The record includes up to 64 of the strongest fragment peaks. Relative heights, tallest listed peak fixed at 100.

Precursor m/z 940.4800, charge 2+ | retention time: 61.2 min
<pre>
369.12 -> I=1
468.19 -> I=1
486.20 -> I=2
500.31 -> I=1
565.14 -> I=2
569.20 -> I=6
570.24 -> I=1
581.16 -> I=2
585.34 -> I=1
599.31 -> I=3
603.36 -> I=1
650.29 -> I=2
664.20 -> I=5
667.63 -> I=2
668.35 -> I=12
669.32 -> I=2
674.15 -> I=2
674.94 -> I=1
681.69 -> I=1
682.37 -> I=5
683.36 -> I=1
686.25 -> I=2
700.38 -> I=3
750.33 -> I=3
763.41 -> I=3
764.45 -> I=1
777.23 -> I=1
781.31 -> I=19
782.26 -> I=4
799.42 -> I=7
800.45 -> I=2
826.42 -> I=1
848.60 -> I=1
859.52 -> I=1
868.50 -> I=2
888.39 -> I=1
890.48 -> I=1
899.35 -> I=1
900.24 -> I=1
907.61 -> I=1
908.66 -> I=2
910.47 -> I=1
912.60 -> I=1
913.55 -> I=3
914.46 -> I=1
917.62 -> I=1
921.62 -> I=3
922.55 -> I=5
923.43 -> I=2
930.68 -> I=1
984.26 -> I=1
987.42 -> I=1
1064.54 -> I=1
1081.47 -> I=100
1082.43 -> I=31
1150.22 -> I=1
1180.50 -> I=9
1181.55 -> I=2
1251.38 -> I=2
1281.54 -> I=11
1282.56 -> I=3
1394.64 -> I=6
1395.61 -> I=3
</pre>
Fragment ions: 750.33 -> y6+ | 913.55 -> y7+ | 1081.47 -> y9+ | 1180.50 -> y10+ | 1281.54 -> y11+ | 1394.64 -> y12+ | 486.20 -> b5+ | 599.31 -> b6+ | 700.38 -> b7+ | 799.42 -> b8+ | 682.37 -> b7-H2O+ | 781.31 -> b8-H2O+ | 683.36 -> b7-H2O+ 13C | 782.26 -> b8-H2O+ 13C | 800.45 -> b8+ 13C | 914.46 -> y7+ 13C | 1082.43 -> y9+ 13C | 1181.55 -> y10+ 13C | 1282.56 -> y11+ 13C | 1395.61 -> y12+ 13C
Interpretation: VTDAVITVPAYFNDAQR, probability 99%
Calculated mass: 1878.9476 Da
Error: -1.1 ppm
Matched intensity: 72%
Bonds covered: 6 of 16
Measured neutral mass: 1878.945 Da

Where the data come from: The digestion used trypsin. The instrument in this experiment was LTQ Orbitrap Velos; ions were fragmented by CID. MS2 resolution: low (0.5 m/z tolerance).